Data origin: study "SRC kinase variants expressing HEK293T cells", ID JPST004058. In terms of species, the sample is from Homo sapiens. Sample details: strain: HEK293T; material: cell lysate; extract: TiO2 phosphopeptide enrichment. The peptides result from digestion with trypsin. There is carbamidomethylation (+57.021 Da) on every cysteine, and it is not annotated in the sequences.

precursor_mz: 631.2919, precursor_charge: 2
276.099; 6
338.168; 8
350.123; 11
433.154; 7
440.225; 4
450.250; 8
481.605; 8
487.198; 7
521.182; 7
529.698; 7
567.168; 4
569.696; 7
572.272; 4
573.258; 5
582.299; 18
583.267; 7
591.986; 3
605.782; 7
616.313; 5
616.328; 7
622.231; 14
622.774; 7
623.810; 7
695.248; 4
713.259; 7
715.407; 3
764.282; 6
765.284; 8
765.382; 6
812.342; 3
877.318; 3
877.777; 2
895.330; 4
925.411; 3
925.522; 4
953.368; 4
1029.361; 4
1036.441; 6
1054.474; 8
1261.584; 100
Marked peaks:
- 582.299: p-H3PO4^2
- 450.250: b4
- 713.259: y5
- 622.774: p-NH3^2
- 1036.441: y8-NH3
- 695.248: y5-H2O
- 812.342: y6
- 925.411: y7
Match: AHQLVHEGY[Phospho]K (confidence 90%)
Molecular formula: C53H81N16O18P
Precursor error: +3.2 ppm
Intensity explained: 17%
Cleavages seen: 3 of 9
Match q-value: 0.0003
Organism: Homo sapiens
Neutral mass: 1260.569 Da